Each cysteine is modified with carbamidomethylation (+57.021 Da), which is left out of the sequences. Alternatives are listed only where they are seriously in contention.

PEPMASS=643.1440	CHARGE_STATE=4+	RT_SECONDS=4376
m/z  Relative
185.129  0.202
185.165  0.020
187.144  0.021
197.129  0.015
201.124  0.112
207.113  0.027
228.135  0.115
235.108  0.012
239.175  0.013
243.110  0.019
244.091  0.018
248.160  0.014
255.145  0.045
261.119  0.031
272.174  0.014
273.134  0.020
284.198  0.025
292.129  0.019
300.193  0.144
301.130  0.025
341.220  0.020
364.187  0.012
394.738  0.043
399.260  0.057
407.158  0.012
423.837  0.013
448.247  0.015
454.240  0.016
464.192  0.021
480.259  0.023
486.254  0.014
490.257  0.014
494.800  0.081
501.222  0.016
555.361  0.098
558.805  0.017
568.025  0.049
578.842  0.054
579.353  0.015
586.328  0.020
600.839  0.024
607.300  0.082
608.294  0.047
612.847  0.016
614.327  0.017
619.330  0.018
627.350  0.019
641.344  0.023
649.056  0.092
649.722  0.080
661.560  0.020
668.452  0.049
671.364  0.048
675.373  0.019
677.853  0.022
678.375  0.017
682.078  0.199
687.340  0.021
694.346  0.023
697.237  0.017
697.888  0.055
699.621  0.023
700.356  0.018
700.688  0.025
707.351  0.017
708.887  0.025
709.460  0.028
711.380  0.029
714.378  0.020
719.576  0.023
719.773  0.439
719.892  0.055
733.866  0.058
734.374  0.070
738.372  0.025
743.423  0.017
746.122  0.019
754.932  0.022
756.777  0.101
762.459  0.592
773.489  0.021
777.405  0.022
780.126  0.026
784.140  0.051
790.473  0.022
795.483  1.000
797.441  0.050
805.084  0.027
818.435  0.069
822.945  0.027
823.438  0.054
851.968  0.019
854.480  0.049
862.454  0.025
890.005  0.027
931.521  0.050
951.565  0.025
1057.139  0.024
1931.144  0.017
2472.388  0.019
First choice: AIVQLVNERQPQARVVVLGLLPR picked at isotope +1, probability 90%
Calculated mass: 2567.5388 Da; Cleavages seen: 11 of 22
Peak annotations: y2 = 272.174, y5 = 555.361, y6 = 668.452, y13^2 = 709.460, y14^2 = 773.489, y15^3 = 568.025, y17^3 = 649.056, y18^3 = 682.078, y19^3 = 719.773, y20^3 = 762.459, y21^3 = 795.483, b2 = 185.129, b3 = 284.198, y2-NH3 = 255.145, int VQ = 228.135, int NE = 244.091, int IVQ = 341.220

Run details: Sample source (organism): Homo sapiens. Recorded for this sample: strain: U2OS; treatment: untreated; time: 0 h; extract: His10-SUMO-2 conjugate purification (denaturing). The digest was prepared with trypsin. Fragmentation type: HCD.